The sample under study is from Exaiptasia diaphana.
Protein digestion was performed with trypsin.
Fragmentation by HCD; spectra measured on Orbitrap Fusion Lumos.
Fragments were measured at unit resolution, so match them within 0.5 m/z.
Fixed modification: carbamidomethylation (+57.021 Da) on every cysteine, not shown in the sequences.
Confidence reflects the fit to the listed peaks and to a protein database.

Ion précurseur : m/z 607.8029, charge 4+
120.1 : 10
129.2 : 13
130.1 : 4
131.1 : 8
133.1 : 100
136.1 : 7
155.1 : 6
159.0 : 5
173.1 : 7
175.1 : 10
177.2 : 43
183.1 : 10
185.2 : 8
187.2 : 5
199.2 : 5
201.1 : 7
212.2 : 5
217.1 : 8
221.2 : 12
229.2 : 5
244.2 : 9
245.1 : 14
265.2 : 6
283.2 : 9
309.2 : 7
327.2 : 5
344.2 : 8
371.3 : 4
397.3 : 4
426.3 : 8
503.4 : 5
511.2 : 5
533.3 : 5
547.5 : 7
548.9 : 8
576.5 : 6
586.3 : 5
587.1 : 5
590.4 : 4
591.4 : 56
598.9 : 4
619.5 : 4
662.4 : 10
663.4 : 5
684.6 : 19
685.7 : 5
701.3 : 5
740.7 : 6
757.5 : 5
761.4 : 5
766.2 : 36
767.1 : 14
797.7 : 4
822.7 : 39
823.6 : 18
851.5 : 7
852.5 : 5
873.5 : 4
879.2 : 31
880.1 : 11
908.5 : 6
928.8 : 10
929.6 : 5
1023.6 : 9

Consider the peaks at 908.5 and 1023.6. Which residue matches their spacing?
The step is 115.1; aspartate (D) has residue mass 115.0 and matches it.

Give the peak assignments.
175.1 → y1 +R
533.3 → y4 +ETK
662.4 → y5 +E
908.5 → y7 +FV
1023.6 → y8 +D
684.6 → y11++ +SEK
766.2 → y12++ +Y
822.7 → y13++ +L
879.2 → y14++ +I
928.8 → y15++ +V
201.1 → b2 +EA
183.1 → b2-H2O
426.3 → b5-H2O
173.1 → a2
120.1 → immonium F
136.1 → immonium Y
663.4 → y5 13C

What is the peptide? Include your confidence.
EAGADEVILYSEKDFVEETKR
Estimated confidence: 99%
Runners-up: -